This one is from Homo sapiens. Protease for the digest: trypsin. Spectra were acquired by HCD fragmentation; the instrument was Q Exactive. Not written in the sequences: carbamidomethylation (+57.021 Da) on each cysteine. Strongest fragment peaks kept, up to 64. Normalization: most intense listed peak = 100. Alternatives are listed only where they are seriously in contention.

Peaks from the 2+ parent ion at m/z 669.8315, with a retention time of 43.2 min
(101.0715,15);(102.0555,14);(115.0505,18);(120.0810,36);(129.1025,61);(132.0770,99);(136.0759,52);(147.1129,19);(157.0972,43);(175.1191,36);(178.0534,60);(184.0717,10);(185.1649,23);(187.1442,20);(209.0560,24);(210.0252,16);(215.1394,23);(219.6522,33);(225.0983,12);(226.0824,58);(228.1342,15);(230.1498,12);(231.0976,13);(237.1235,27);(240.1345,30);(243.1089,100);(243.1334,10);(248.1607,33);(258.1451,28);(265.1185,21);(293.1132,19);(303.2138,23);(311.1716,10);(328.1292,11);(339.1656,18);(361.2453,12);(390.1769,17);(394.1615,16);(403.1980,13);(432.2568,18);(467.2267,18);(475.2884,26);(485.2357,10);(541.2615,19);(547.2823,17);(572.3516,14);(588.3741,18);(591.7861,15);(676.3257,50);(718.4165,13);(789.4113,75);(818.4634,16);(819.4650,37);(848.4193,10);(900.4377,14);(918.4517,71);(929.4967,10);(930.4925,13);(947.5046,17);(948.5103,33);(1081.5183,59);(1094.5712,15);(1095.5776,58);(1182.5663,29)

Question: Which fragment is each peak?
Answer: y1 = 175.1191 | y2 = 303.2138 | y3 = 432.2568 | y4 = 547.2823 | y5 = 676.3257 | y6 = 789.4113 | y7 = 918.4517 | y8 = 1081.5183 | y8^2 = 541.2615 | y9 = 1182.5663 | y9^2 = 591.7861 | b1 = 157.0972 | b2 = 258.1451 | y7-H2O = 900.4377 | b2-H2O = 240.1345 | b3-H2O = 403.1980 | a1 = 129.1025 | a2 = 230.1498 | int. TYE = 394.1615 | E immonium = 102.0555 | Y immonium = 136.0759

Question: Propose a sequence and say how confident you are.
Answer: {"[Carbamyl]-LTYEIEDEKR": 0.85, "something unlisted": 0.15}

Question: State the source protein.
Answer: Desmoplakin (DSP, P15924), residues 1114 to 1123.

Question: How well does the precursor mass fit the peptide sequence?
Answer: The calculated m/z equals 669.8304; accordingly, the error equals +1.6 ppm.